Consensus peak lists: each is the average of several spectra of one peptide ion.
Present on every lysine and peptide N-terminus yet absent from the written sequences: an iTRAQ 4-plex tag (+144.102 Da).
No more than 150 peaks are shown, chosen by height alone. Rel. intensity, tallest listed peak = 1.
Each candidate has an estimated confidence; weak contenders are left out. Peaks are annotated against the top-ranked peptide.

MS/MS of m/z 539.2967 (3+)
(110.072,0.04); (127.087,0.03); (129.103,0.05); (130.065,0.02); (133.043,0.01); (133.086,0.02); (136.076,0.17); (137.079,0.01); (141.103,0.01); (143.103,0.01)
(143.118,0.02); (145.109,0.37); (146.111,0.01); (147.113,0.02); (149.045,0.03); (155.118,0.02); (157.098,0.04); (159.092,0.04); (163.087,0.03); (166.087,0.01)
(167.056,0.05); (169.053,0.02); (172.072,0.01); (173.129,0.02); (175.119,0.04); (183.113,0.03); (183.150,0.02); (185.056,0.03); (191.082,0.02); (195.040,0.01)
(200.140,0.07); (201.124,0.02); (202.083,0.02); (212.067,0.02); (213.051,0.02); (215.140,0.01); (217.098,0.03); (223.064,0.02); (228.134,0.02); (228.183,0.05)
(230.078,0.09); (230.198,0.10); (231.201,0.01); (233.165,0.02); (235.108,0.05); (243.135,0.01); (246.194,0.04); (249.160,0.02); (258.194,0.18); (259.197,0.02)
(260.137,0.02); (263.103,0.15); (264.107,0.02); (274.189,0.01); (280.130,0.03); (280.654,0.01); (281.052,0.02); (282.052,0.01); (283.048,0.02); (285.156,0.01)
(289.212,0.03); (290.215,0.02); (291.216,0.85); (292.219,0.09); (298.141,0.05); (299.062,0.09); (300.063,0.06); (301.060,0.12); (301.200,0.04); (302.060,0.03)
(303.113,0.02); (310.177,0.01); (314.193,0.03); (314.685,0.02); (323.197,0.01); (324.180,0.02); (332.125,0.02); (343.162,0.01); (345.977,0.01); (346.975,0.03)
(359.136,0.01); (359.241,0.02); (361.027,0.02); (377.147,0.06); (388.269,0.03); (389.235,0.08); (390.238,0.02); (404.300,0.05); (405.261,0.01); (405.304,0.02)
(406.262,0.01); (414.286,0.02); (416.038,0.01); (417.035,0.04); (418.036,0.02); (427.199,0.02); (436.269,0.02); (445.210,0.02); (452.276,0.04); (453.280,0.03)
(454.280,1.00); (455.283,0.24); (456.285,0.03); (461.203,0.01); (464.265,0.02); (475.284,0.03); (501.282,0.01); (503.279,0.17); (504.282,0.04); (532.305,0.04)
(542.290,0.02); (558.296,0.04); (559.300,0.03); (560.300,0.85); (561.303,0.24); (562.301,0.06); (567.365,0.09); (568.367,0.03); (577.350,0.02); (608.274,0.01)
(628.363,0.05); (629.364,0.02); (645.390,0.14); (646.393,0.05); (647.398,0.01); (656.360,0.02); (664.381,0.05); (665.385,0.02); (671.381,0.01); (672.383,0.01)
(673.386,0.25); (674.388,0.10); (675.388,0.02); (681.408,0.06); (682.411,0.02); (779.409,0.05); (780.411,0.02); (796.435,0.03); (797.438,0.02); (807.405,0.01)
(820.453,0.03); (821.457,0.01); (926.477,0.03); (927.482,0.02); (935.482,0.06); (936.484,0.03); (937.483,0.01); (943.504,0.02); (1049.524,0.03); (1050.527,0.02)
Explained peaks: y1 (291.22), y2 (454.28), y3 (567.37), y4 (681.41), y5 (796.44), y6 (943.50), b1 (258.19), b2 (389.24), b3 (503.28), b4 (560.30), b5 (673.39), b6 (820.45), b7 (935.48), b8 (1049.52), y1-NH3 (274.19), y2-H2O (436.27), y4-NH3 (664.38), y5-NH3 (779.41), y6-NH3 (926.48), b4-H2O (542.29), b5-NH3 (656.36), a1 (230.20), a3 (475.28), a4 (532.31), a5 (645.39), int NG (172.07), int NI-CO (200.14), int DN-CO (202.08), int NI (228.13), int DN (230.08), int FD-CO (235.11), int FD (263.10), int NGI (285.16), int MNG (303.11), int DNI (343.16), int FDN (377.15), immonium Y (136.08), tag ion (145.11), immonium Y iso1 (137.08), tag ion iso1 (146.11), a1 iso1 (231.20), b1 iso1 (259.20), int FD iso1 (264.11), y1 iso1 (292.22), b2 iso1 (390.24), y2 iso1 (455.28), y2 iso2 (456.29), b3 iso1 (504.28), b4 iso1 (561.30), b4 iso2 (562.30), y3 iso1 (568.37), a5 iso1 (646.39), a5 iso2 (647.40), y4-NH3 iso1 (665.39), b5 iso1 (674.39), b5 iso2 (675.39), y4 iso1 (682.41), y5-NH3 iso1 (780.41), y5 iso1 (797.44), b6 iso1 (821.46), y6-NH3 iso1 (927.48), b7 iso1 (936.48), b7 iso2 (937.48), b8 iso1 (1050.53)
Top hit: IMNGIFDNIYK (99%)
Elemental formula: C69[13C]6H118N16[15N]2O19S
Matched intensity: 75%

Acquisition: The sample is from Plasmodium falciparum. The fragments were produced by HCD.